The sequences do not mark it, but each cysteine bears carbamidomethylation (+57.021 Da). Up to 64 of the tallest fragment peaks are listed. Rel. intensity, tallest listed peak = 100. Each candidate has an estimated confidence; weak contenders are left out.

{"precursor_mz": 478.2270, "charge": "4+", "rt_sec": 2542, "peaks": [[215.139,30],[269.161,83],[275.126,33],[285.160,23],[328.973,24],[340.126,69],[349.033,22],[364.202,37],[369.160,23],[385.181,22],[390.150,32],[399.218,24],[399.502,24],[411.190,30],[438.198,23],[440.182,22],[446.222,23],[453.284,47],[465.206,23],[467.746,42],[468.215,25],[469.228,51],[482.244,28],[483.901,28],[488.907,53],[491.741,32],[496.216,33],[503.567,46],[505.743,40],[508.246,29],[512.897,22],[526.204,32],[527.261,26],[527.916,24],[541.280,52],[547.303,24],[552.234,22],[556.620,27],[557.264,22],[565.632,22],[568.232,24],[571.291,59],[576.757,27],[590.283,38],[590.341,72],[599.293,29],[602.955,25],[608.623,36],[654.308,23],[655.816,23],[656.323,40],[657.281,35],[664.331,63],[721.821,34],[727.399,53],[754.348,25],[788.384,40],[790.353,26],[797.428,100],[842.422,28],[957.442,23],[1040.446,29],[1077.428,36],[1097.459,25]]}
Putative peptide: SGVSDHWALDDHHALHL, 99%
Formula: C84H120N26O26 | Calculated monoisotopic mass: 1908.8867 Da | Precursor error: -4.1 ppm | Matched intensity: 32% | Bond coverage: 10 of 16 | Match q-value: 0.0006 | Protein match: Methylcrotonoyl-CoA carboxylase beta chain, mitochondrial (MCCC2, Q9HCC0) | Residues: 270-286
Assigned peaks: y2 269.161; internal-SDH 340.126; y6^2 364.202; internal-DHH 390.150; y4 453.284; b9-H2O^2 468.215; y12^3 488.907; internal-SDHW 526.204; y13^3 527.261; y10^2 571.291; y5 590.341; y11^2 664.331; y6 727.399; y7 842.422; y8 957.442

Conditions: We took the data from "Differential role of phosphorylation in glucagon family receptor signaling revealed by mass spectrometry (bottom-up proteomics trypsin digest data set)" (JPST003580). The sample was taken from Homo sapiens. Sample conditions: strain: FreeStyle 293-F; material: cells; treatment: vehicle (DMSO); time: 10 min. Enzymatic digestion was performed using trypsin.